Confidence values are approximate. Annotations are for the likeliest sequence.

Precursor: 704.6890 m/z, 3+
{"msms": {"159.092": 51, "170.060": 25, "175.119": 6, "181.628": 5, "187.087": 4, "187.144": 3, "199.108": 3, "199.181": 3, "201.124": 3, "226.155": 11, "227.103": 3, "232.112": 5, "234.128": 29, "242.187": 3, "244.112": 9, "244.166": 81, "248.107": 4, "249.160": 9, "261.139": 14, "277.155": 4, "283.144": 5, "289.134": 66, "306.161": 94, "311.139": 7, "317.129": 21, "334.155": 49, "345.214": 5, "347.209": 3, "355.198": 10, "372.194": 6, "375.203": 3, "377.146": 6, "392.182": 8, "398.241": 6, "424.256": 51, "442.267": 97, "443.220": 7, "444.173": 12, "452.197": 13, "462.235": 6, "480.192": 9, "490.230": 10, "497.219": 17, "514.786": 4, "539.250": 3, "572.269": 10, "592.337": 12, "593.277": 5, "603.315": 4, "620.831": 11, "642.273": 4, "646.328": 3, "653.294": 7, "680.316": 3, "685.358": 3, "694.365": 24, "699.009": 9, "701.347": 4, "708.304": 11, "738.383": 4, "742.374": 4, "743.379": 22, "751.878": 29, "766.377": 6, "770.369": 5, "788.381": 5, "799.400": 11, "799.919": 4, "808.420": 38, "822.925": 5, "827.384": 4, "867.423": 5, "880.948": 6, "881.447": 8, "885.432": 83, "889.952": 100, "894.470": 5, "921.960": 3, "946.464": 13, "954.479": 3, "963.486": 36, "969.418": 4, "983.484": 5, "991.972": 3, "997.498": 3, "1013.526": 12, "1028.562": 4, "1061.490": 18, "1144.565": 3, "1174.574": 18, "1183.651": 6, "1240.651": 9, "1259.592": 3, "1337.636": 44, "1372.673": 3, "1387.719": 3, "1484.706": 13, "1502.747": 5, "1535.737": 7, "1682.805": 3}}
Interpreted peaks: 244.166: y2 +PK; 345.214: y3 +T; 442.267: y4 +P; 701.347: y7 +GSD; 788.381: y8 +S; 885.432: y9 +P; 443.220: y9++; 1013.526: y10 +K; 1240.651: y13 +GGL; 620.831: y13++; 1387.719: y14 +F; 694.365: y14++; 1502.747: y15 +D; 751.878: y15++; 808.420: y16++ +I; 889.952: y17++ +Y; 963.486: y18++ +F; 334.155: b2 +WF; 497.219: b3 +Y; 226.155: y2-H2O; 424.256: y4-H2O; 770.369: y8-H2O; 867.423: y9-H2O; 685.358: y14-H2O++; 880.948: y17-H2O++; 881.447: y17-NH3++; 954.479: y18-H2O++; 827.384: b15-NH3++; 306.161: a2; 699.009: precursor-NH3+++; 199.108: internal-PT; 242.187: internal-LK; 249.160: internal-YI-CO; 277.155: internal-YI; 283.144: internal-FY-CO; 311.139: internal-FY; 375.203: internal-FGGL; 377.146: internal-DFGG; 392.182: internal-YID; 444.173: internal-PSGSD; 539.250: internal-FYID; 159.092: Imm-W
Call: WFYIDFGGLKPSGSDPTPK
Reliability: very high
Formula: C101H142N22O28
Bonds covered: 13 of 18

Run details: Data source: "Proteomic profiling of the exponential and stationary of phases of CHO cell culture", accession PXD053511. Taxonomy: Cricetulus griseus. Conditions of this sample: strain: CHO-K1GS (non-antibody producing); material: cell pellet; medium: CD FortiCHO with 4 mM L-glutamine; treatment: cycloheximide before harvest; dose: 100 µg/ml for 5 min; time: 96 h (exponential phase). Digest: trypsin. For these measurements the instrument was Orbitrap Eclipse and fragmentation was done by HCD.